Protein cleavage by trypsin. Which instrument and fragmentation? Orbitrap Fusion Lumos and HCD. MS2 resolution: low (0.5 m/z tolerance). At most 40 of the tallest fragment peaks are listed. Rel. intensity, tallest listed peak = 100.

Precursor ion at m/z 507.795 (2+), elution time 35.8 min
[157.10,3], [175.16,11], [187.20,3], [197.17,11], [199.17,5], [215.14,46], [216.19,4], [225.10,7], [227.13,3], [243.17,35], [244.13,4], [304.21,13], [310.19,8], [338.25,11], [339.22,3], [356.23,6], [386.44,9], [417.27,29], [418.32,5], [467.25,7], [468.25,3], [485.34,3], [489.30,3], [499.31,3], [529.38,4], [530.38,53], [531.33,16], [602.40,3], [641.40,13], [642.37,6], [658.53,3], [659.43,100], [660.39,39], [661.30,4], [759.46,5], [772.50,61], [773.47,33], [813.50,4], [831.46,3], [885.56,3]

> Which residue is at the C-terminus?
R, that is, arginine.

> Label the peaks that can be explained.
| m/z | ion |
|---|---|
| 175.16 | y1 +R |
| 304.21 | y2 +E |
| 417.27 | y3 +I |
| 530.38 | y4 +L |
| 659.43 | y5 +E |
| 772.50 | y6 +I |
| 885.56 | y7 +L |
| 243.17 | b2 +EL |
| 356.23 | b3 +I |
| 485.34 | b4 +E |
| 157.10 | y1-H2O |
| 641.40 | y5-H2O |
| 225.10 | b2-H2O |
| 338.25 | b3-H2O |
| 467.25 | b4-H2O |
| 215.14 | a2 |
| 418.32 | y3 isotope |
| 531.33 | y4 isotope |
| 660.39 | y5 isotope |
| 773.47 | y6 isotope |

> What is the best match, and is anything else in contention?
ELIELIER
Conf.: 98%

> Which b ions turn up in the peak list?
b2, b3 and b4.

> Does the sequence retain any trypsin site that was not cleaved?
None were missed.

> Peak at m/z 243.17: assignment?
m/z 243.17 = b2; the first 2 residues (EL), charge 1+.